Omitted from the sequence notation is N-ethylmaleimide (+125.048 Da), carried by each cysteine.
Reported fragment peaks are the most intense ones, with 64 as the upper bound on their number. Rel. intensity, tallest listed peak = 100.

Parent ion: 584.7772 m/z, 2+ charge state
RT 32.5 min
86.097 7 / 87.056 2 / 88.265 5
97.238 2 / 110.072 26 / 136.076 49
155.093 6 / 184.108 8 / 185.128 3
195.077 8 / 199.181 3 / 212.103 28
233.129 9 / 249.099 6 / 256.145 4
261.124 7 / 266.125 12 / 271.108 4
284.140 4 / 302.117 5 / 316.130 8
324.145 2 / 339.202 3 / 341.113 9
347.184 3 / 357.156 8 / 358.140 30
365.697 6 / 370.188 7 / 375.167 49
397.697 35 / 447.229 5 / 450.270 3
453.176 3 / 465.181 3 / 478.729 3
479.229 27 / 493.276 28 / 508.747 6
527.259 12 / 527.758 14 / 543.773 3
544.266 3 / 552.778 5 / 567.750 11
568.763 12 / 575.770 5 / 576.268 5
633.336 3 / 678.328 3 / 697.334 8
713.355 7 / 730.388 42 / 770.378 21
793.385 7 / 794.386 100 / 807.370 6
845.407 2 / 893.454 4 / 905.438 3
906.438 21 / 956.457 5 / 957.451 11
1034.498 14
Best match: NPYPGM[Oxidation]PGPGR[Label:13C(6)15N(4)]
How sure: secure, 99%
Alternative assignments: nothing close
Modifications: oxidation on M6 and a heavy SILAC label on R11 | Formula: C44[13C]6H75N11[15N]4O15S | Precursor error: +2.4 ppm | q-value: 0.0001 | Protein's organism: Drosophila melanogaster | Measured neutral mass: 1167.540 Da | Order not fixed by the main ion series: G5-M6, P7-G8, P9-G10
Annotated peaks:
ion	m/z
y8	794.386
b3	375.167
Imm-Y	136.076
y8-CH4SO	730.388
y8²⁺	397.697
b3-NH3	358.140
y5	493.276
b2	212.103
y9²⁺	479.229
y10²⁺	527.758
y9	957.451
int PY-CO	233.129
a2	184.108
y7	697.334
b2-NH3	195.077
b3-H2O	357.156
int PY	261.124
y8-CH4SO²⁺	365.697
int PGM[Oxidation]	302.117
y9-CH4SO²⁺	447.229
p-CH4SO²⁺	552.778
p-NH3²⁺	576.268
p-H2O²⁺	575.770
y9-CH4SO	893.454
y1	185.128
y7-CH4SO	633.336
y3	339.202
int YPGM[Oxidation]	465.181
a1	87.056

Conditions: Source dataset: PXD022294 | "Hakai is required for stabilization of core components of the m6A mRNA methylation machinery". Sample origin: Drosophila melanogaster. Sample details: strain: S2R+; material: cells; silac mix: Hakai knockdown (heavy) vs lacZ control knockdown (light), forward. Proteolysis: trypsin. The instrument was Q Exactive Plus, and the fragmentation method was HCD.